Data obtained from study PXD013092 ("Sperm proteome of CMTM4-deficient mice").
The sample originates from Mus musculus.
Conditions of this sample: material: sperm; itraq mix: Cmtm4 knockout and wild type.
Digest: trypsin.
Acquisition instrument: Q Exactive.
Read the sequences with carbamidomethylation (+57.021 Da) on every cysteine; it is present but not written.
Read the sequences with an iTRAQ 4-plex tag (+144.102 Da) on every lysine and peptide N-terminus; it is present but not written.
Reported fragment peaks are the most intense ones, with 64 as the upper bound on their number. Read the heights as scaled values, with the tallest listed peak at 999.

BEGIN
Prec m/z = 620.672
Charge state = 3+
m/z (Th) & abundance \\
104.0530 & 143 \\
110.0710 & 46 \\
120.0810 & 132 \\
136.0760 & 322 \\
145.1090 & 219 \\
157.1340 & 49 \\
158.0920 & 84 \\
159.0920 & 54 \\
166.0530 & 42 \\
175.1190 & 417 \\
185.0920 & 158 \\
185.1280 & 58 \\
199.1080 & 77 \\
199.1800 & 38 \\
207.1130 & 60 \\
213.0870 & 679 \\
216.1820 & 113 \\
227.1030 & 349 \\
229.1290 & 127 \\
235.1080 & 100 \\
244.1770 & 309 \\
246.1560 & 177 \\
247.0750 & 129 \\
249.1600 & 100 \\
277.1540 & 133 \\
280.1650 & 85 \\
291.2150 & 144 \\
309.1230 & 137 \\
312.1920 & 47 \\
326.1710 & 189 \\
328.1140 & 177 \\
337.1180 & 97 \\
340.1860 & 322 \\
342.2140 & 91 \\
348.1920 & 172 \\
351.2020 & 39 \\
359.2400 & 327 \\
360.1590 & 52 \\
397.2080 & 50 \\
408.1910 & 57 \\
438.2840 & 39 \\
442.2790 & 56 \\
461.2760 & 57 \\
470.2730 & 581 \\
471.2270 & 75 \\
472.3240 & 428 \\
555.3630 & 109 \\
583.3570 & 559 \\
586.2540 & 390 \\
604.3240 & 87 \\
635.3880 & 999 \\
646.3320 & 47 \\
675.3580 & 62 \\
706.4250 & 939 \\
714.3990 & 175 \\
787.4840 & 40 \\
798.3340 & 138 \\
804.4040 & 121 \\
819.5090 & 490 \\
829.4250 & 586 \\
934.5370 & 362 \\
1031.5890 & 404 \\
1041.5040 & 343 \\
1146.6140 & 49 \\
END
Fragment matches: y1 +R (175.12), y2 +A (246.16), y3 +I (359.24), y4 +L (472.32), y5 +Y (635.39), y6 +A (706.43), y7 +L (819.51), y8 +D (934.54), y9 +P (1031.59), y10 +D (1146.61), b1 +V (244.18), b3 +PE (470.27), b4 +I (583.36), b5 +M (714.40), b6 +D (829.43), b8 +PD (1041.50), y1-NH3 (158.09), y2-NH3 (229.13), y3-NH3 (342.21), a1 (216.18), a3 (442.28), a4 (555.36), internal LA-CO (157.13), internal DP-CO (185.09), internal LA (185.13), internal PE-CO (199.11), internal AY-CO (207.11), internal DP (213.09), internal PE (227.10), internal AY (235.11), internal MD (247.08), internal YL-CO (249.16), internal YL (277.15), internal PDL (326.17), internal DPD (328.11), internal PEI (340.19), internal LAY (348.19), internal IMD (360.16), internal PDLA (397.21), internal LAYL (461.28), internal PEIM (471.23), internal PEIMD (586.25), M immonium (104.05), Y immonium (136.08), intact tag (145.11)
Likeliest peptide: VPEIMDPDLAYLIAR
Probability: 0.99
Modified residues: only the fixed ones
Chemical formula: C82[13C]3H138N19[15N]O24S
Calculated monoisotopic mass: 1858.9985 Da
Explained intensity: 89%
Bonds covered: 13 of 14
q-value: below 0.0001
Measured neutral mass: 1858.994 Da